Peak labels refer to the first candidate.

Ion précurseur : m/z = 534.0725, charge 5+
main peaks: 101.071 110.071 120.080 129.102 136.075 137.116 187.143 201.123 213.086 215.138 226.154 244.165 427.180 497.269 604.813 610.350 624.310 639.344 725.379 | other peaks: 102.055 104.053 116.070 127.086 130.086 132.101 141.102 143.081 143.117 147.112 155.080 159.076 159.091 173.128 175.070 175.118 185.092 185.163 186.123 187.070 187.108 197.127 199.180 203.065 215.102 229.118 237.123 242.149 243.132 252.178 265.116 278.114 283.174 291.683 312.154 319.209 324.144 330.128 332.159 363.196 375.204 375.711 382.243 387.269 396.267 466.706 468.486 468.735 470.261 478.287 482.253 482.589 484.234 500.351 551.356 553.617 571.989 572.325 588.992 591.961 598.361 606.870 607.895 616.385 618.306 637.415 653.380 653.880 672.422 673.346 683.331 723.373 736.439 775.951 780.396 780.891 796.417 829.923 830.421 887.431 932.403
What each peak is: 147.112 = y1 | 244.165 = y2 | 375.204 = y3 | 616.385 = y5 | 470.261 = y7++ | 604.813 = y10++ | 673.346 = y11++ | 482.253 = y12+++ | 780.396 = y13++ | 829.923 = y14++ | 553.617 = y14+++ | 887.431 = y15++ | 591.961 = y15+++ | 624.310 = y16+++ | 155.080 = b2 | 283.174 = b3 | 382.243 = b4 | 497.269 = b5 | 610.350 = b6 | 725.379 = b7 | 363.196 = b7++ | 796.417 = b8 | 129.102 = y1-H2O | 130.086 = y1-NH3 | 226.154 = y2-H2O | 127.086 = a2 | 312.154 = internal PDV | 330.128 = internal DVD | 427.180 = internal PDVD | 104.053 = Imm-M | 110.071 = Imm-H | 159.091 = Imm-W | 482.589 = y12+++ isotope | 780.891 = y13++ isotope | 830.421 = y14++ isotope
Interpretation: GPKVDIDAPDVDVHGPDWHLKMPK (confidence 0.70) / GPKVDIN[+0.9840]APDVDVHGPDWHLKMPK (confidence 0.20)
The evidence is split between these peptides.

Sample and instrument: Sample organism: Homo sapiens. Sample conditions: material: cell lysate; method: SILAC, Q Exactive; silac pair: MCF-10A vs MCF-7. The proteins were cleaved with trypsin. Fragmentation was done with HCD.